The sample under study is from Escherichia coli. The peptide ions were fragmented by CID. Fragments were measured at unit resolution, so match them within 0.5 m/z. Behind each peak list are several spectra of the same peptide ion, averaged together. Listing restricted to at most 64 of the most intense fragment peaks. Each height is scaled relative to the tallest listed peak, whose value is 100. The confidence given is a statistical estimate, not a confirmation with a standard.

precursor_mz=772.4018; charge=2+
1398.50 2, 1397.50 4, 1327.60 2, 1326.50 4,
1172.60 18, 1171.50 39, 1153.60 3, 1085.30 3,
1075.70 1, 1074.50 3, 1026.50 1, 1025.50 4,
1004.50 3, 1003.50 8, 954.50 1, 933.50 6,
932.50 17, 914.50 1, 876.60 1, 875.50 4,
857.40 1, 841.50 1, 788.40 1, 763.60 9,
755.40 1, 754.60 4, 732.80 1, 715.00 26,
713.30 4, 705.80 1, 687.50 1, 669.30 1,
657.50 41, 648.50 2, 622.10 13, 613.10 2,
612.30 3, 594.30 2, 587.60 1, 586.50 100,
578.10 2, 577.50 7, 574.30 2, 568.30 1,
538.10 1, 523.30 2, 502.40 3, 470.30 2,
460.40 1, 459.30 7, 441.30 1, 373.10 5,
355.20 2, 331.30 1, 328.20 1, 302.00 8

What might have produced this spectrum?
DDAAPAAGSTLDKIAK
How sure: 0.99

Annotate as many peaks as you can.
{"y4": 459.30, "y8": 875.50, "y9": 932.50, "y10": 1003.50, "y10(2+)": 502.40, "y11": 1074.50, "y12": 1171.50, "y12(2+)": 586.50, "y13(2+)": 622.10, "y14(2+)": 657.50, "y15(2+)": 715.00, "b3": 302.00, "b4": 373.10, "b7": 612.30, "b12": 1085.30, "b14": 1326.50, "b15": 1397.50, "y12-H2O": 1153.60, "b4-H2O": 355.20, "precursor-H2O(2+)": 763.60, "y4 iso1": 460.40, "y8 iso1": 876.60, "y9 iso1": 933.50, "y10 iso1": 1004.50, "y11 iso1": 1075.70, "y12 iso1": 1172.60, "b14 iso1": 1327.60, "b15 iso1": 1398.50}

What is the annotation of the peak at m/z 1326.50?
That's b14 at m/z 1326.50, in other words the first 14 residues (DDAAPAAGSTLDKI), charge 1+.

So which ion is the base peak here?
m/z 586.50 is labelled y12(2+), which refers to the last 12 residues (PAAGSTLDKIAK), charge 2+.

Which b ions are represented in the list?
b3, b4, b7, b12, b14 and b15.